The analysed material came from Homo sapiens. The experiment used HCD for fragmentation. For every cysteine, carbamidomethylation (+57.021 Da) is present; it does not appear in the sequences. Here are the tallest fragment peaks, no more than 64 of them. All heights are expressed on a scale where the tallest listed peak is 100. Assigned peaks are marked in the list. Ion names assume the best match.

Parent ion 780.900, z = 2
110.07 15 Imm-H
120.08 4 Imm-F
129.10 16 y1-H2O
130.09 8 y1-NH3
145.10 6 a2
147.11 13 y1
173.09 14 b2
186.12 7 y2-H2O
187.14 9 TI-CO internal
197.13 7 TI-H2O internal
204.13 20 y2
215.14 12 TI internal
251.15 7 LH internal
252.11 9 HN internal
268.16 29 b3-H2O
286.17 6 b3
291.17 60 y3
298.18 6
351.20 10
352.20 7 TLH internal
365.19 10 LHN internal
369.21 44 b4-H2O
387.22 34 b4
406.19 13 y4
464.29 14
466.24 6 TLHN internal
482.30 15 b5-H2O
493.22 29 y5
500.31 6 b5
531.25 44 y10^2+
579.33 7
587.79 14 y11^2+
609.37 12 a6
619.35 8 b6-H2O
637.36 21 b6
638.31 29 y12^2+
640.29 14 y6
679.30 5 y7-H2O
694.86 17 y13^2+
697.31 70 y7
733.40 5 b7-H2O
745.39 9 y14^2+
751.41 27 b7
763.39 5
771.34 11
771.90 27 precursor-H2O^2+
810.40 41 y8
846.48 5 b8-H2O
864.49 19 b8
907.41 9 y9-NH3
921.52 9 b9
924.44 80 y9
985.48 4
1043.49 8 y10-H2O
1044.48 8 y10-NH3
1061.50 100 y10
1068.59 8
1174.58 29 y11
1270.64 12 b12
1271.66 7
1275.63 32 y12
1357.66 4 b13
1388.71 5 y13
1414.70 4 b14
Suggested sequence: ATITLHNIGFSDSGK (confidence 0.99)
Modifications: none | Chemical formula: C68H109N19O23 | Share of listed intensity explained: 94% | Species: Homo sapiens